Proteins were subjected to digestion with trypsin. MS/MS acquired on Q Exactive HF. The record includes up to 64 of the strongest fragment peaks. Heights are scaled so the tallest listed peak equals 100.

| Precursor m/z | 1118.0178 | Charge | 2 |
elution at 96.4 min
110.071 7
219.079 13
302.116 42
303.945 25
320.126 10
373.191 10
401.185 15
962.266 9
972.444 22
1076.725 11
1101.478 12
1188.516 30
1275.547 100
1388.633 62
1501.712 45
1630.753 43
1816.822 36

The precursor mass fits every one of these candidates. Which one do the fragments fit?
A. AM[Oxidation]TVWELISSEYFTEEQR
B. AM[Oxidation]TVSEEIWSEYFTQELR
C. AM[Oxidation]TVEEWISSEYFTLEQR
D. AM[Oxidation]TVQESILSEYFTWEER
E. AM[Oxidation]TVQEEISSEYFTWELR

Answer: A
Match counts for b and y ions: 10 for A, 3 for B, 3 for C, 3 for D and 3 for E.

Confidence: firm
Peak labels: b2 219.079; b3-H2O 302.116; b3 320.126; b4-H2O 401.185; y7 972.444; y8 1101.478; y9 1188.516; y10 1275.547; y11 1388.633; y12 1501.712; y13 1630.753; y14 1816.822